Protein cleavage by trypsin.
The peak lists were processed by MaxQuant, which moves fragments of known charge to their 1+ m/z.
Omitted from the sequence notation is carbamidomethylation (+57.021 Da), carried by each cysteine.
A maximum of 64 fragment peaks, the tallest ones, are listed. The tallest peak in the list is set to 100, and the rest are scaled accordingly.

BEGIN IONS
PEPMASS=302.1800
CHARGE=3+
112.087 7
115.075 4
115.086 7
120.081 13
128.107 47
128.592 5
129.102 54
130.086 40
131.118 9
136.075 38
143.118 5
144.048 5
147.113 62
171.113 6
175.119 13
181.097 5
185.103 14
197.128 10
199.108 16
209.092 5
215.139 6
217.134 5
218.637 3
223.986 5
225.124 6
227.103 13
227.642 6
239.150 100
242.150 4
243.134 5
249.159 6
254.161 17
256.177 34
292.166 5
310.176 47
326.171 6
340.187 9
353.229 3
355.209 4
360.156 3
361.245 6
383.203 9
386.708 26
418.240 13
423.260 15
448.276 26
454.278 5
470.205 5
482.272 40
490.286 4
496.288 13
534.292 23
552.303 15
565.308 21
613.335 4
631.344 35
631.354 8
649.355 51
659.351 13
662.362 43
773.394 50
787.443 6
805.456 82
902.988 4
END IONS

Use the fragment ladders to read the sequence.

Precursor m/z 302.1800, charge 3+, neutral mass 903.518 Da.

y series (read from the C-terminus; start 19.018, water plus a proton):
y1 147.113: +128.095 = K
y2 310.176: +163.063 = Y
y3 423.260: +113.084 = L/I
y4 552.303: +129.043 = E
y5 649.355: +97.052 = P
y6 805.456: +156.101 = R
Whole peptide (MH+) minus the last y ion: 99.07 = V

b ions in order from the N-terminus, measured from a proton (1.007):
b2 256.177: +255.170 = maybe R + V; order not shown
b3 353.229: +97.052 = P
b4 482.272: +129.043 = E
MH+ minus water minus the last b ion: 404.24 = residues not identified by this step

Peptide matched to the spectrum: VRPELYK, computed mass 903.518 Da. These steps cannot tell L from I.

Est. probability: 99%
Identified fragments:
ion	m/z
b2-NH3	239.150
y6	805.456
y1	147.113
y1-H2O	129.102
y5	649.355
y2	310.176
b4	482.272
y1-NH3	130.086
imm Y	136.075
y5-H2O	631.344
b2	256.177
y4-H2O	534.292
int(RP)	254.161
int(PE-CO)	199.108
y3	423.260
y4	552.303
int(RPEL)	496.288
int(PE)	227.103
b2-NH3++	120.081
int(RPE)	383.203
int(PEL)	340.187
imm R-NH3	112.087
int(EL-CO)	215.139
int(EL-H2O)	225.124
y6-H2O	787.443
y2-H2O	292.166
int(PE-H2O)	209.092
b2++	128.592
a4	454.278
int(EL)	243.134
b3	353.229